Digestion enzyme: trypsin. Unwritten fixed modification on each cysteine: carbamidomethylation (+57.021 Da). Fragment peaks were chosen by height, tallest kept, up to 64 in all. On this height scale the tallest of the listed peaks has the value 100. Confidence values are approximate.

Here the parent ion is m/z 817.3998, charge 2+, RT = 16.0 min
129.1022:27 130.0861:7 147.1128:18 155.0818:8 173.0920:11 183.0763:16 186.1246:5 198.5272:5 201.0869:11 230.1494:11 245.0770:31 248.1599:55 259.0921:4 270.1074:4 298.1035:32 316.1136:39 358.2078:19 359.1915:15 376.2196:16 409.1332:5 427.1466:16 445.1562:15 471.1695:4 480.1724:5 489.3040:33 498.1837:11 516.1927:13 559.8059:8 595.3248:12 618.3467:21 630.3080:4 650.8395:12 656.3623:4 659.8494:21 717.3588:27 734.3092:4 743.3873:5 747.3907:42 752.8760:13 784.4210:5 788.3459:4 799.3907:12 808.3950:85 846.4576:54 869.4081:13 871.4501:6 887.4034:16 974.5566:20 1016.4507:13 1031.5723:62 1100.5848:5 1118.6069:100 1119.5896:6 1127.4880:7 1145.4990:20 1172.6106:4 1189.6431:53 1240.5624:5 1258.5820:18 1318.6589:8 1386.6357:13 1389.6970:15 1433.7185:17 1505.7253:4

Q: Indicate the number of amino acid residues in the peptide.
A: Residues: 15.

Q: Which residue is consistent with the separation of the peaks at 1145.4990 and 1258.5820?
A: The separation is 113.0830, consistent with leucine or isoleucine (L/I) at residue mass 113.0841.

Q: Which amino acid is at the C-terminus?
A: Lysine, i.e. K.

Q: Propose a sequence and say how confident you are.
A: EADEASGKVEELQTK, probability 0.99

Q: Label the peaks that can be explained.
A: y1 147.1128 | y2 248.1599 | y3 376.2196 | y4 489.3040 | y5 618.3467 | y6 747.3907 | y7 846.4576 | y8 974.5566 | y9 1031.5723 | y10 1118.6069 | y10(2+) 559.8059 | y11 1189.6431 | y11(2+) 595.3248 | y12(2+) 659.8494 | y13 1433.7185 | y13(2+) 717.3588 | y14(2+) 752.8760 | b2 201.0869 | b3 316.1136 | b4 445.1562 | b5 516.1927 | b8 788.3459 | b9 887.4034 | b10 1016.4507 | b11 1145.4990 | b12 1258.5820 | b13 1386.6357 | y1-18 129.1022 | y1-17 130.0861 | y2-18 230.1494 | y3-18 358.2078 | y3-17 359.1915 | y10-18 1100.5848 | y11-17 1172.6106 | y12-18(2+) 650.8395 | b2-18 183.0763 | b3-18 298.1035 | b4-18 427.1466 | b5-18 498.1837 | b9-18 869.4081 | b11-18 1127.4880 | b12-18 1240.5624 | a2 173.0920 | prec-18(2+) 808.3950 | internal GK 186.1246 | internal DE 245.0770 | internal EE 259.0921

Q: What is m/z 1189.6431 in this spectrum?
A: For m/z 1189.6431, the assignment is y11: the last 11 residues (ASGKVEELQTK), charge 1+.